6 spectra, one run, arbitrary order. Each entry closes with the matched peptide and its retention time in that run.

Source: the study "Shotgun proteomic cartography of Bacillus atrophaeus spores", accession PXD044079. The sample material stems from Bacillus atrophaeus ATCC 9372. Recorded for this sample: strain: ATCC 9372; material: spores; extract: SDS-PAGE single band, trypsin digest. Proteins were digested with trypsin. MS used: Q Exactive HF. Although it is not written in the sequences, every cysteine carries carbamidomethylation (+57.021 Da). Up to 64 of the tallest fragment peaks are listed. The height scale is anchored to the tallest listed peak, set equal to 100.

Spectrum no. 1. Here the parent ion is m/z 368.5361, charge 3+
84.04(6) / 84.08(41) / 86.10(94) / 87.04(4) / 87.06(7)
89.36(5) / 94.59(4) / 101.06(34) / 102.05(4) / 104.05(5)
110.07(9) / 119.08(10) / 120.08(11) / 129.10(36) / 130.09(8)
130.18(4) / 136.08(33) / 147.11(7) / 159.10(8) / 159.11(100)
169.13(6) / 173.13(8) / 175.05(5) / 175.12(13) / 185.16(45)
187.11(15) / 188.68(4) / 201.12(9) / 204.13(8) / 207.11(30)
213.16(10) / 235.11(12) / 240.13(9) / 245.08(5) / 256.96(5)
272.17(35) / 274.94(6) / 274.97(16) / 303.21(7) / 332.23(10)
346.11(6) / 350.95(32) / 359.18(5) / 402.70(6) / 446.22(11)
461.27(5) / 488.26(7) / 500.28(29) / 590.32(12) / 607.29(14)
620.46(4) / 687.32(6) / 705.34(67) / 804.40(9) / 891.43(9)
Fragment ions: y1 at 147.11, y2 at 204.13, y3 at 332.23, y4 at 461.27, y5 at 590.32, y6 at 705.34, y7 at 804.40, y7++ at 402.70, y8 at 891.43, y8++ at 446.22, b2 at 213.16, y1-H2O at 129.10, y1-NH3 at 130.09, y2-NH3 at 187.11, y6-H2O at 687.32, a2 at 185.16, immonium E-H2O at 84.04, immonium K-NH3 at 84.08, immonium L/I at 86.10
ID: VLSVDEEKGK (prob. 99%)
Retention time: 23.9 min

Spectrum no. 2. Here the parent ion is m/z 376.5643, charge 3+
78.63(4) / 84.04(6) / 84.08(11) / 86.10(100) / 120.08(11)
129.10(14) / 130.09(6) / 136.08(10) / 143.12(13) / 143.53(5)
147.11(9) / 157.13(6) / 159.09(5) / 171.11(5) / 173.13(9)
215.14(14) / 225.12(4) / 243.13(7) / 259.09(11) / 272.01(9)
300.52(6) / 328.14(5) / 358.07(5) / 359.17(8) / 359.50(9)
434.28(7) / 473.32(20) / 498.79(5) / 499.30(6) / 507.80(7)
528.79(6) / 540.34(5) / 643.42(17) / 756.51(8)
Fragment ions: y1 at 147.11, y4 at 473.32, y6 at 643.42, y7 at 756.51, y9++ at 507.80, b2 at 243.13, y1-H2O at 129.10, y1-NH3 at 130.09, y8-H2O++ at 434.28, y9-H2O++ at 498.79, a2 at 215.14, internal LG-CO at 143.12, internal LG at 171.11, internal EE at 259.09, immonium E-H2O at 84.04, immonium K-NH3 at 84.08, immonium L/I at 86.10
ID: LEELGLGLRK (prob. 99%)
Retention time: 62.3 min

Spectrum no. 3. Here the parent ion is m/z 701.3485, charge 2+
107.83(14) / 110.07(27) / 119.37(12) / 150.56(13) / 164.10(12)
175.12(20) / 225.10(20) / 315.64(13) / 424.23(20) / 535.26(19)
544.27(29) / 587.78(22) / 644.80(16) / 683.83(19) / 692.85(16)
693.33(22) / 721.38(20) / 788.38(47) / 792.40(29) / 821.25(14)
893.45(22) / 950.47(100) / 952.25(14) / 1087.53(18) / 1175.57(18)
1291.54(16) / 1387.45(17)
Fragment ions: y1 at 175.12, y6 at 721.38, y7 at 792.40, y8 at 893.45, y9 at 950.47, y10 at 1087.53, y10++ at 544.27, y11++ at 587.78, y12++ at 644.80, y10-H2O++ at 535.26, parent-NH3++ at 692.85, internal SH at 225.10, immonium H at 110.07
ID: LNSHGTAMSNTLR (prob. 99%)
Retention time: 30.8 min

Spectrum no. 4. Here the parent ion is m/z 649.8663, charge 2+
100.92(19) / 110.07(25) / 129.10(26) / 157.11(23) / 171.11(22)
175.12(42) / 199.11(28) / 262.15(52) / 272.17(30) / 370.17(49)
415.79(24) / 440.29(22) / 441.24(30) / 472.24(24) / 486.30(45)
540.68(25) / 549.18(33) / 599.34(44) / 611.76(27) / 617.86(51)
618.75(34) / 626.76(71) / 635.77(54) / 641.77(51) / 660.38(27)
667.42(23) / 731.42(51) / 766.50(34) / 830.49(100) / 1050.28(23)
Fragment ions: y5 at 660.38, y6 at 731.42, y7 at 830.49, y11++ at 599.34, b2 at 199.11, b4 at 370.17, y1-H2O at 129.10, y6-CH4SO at 667.42, a2 at 171.11, parent-CH4SO++ at 617.86
ID: TPGNVVALRPM(ox)K (prob. 99%)
Retention time: 40.9 min

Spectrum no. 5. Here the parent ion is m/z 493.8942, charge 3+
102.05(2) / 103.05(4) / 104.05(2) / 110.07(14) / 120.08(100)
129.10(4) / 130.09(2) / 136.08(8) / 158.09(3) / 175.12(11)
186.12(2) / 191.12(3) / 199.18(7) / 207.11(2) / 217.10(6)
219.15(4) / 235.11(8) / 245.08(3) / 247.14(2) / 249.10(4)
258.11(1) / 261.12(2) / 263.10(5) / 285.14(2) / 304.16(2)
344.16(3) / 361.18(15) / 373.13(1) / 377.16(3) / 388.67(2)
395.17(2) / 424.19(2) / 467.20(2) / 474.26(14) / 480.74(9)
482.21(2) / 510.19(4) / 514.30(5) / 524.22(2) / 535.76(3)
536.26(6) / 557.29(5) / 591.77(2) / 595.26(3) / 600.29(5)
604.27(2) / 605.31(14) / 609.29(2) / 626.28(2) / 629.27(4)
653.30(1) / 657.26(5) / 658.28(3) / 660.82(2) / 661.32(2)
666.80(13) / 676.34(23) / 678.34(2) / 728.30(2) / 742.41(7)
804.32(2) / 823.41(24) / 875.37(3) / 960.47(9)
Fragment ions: y1 at 175.12, y2 at 304.16, y3 at 361.18, y4 at 474.26, y5 at 605.31, y6 at 676.34, y7 at 823.41, y8 at 960.47, y8++ at 480.74, y10++ at 609.29, y11++ at 666.80, b2 at 263.10, b5 at 657.26, b6 at 804.32, b7 at 875.37, y1-NH3 at 158.09, y3-NH3 at 344.16, y9-H2O++ at 535.76, y10-H2O++ at 600.29, y11-NH3++ at 658.28, a2 at 235.11, a5 at 629.27, internal DE at 245.08, internal EQ at 258.11, internal HF at 285.14, internal DEQ at 373.13, internal EQH-H2O at 377.16, internal EQH at 395.17, internal DEQH at 510.19, immonium E at 102.05, immonium M at 104.05, immonium H at 110.07, immonium F at 120.08
ID: FDEQHFAMIGER (prob. 99%)
Retention time: 75.2 min

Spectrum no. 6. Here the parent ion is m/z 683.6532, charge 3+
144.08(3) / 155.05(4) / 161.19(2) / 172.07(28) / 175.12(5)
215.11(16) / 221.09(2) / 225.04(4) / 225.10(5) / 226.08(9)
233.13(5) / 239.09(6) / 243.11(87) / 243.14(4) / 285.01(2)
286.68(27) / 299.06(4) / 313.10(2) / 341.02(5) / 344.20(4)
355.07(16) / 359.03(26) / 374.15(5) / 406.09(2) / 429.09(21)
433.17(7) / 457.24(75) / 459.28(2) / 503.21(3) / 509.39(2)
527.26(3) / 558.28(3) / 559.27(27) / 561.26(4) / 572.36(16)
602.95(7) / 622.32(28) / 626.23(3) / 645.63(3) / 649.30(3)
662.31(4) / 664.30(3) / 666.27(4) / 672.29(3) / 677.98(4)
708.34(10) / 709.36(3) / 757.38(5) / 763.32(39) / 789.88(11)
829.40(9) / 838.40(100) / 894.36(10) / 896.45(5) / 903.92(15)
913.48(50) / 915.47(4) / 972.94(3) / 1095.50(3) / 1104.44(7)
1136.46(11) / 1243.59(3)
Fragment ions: y1 at 175.12, y3 at 459.28, y4 at 572.36, y4++ at 286.68, y5++ at 344.20, y7 at 913.48, y7++ at 457.24, y9++ at 558.28, y10++ at 622.32, y12++ at 708.34, y13++ at 789.88, y14++ at 838.40, y15++ at 903.92, y15+++ at 602.95, y17+++ at 645.63, b2 at 172.07, b3 at 243.11, b4 at 374.15, b11 at 1136.46, y7-NH3 at 896.45, y14-H2O++ at 829.40, b2-NH3 at 155.05, b3-H2O at 225.10, b3-NH3 at 226.08, a2 at 144.08, a3 at 215.11, parent-NH3+++ at 677.98, internal PYGD at 433.17, internal PYGDK at 561.26
ID: NGAMPYGDKSDPEDIRQR (prob. 99%)
Retention time: 42.8 min